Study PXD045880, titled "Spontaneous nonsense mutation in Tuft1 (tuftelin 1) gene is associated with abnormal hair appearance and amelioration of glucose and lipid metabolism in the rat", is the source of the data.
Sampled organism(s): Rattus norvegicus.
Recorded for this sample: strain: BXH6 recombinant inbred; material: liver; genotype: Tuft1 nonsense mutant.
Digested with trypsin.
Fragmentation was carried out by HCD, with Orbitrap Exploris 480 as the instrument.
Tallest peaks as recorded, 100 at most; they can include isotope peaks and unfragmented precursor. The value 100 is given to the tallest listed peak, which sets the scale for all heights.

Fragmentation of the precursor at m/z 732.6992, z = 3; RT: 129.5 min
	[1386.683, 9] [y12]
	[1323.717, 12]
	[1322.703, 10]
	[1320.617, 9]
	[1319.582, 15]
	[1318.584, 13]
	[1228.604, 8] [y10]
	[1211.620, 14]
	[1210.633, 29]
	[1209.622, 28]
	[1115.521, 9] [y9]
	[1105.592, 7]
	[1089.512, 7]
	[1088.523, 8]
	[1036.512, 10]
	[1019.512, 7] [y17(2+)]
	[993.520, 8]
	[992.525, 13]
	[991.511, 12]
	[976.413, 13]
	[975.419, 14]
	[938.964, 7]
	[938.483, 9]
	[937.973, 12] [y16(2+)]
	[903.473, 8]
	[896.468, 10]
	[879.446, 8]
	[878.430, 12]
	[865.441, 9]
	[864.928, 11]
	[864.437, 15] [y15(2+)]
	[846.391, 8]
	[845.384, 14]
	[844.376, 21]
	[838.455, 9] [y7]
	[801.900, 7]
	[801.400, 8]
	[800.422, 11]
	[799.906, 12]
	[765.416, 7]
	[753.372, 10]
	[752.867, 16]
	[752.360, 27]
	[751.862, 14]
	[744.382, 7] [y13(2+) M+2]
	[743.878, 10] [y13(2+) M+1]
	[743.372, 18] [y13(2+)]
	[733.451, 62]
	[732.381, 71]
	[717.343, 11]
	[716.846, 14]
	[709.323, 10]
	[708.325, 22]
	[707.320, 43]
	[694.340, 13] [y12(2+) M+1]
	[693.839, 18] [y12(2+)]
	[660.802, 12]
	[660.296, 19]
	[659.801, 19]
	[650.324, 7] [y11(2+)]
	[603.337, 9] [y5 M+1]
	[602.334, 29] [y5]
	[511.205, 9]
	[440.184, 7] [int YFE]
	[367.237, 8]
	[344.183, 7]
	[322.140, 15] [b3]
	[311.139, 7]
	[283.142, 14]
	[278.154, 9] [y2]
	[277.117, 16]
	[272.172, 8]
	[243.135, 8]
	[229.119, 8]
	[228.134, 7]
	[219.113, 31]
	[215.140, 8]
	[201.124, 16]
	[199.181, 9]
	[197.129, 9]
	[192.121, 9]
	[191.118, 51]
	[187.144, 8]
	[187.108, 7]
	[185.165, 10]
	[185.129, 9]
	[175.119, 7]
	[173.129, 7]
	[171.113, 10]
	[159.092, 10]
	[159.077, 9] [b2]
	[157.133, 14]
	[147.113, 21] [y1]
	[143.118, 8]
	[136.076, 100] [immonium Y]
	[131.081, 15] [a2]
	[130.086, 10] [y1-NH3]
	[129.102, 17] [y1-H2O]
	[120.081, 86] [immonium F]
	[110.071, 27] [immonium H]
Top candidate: SAYFELVSALC[Methylthio]QHVPQVMK (confidence 99%)
Mods: methylthio (MMTS) blocking on C11
Formula: C98H154N24O27S3
Precursor mass error: +8.2 ppm
Intensity explained: 32%
Backbone bonds with an ion: 12 of 18
Protein match: E3 ubiquitin-protein ligase listerin (Ltn1, F1M9Q3)
Position in protein: 304-322
Organism: Rattus norvegicus
Stretches of unproven order: S1-A2, E5-L6, C11-Q12, H13-V14, P15-V17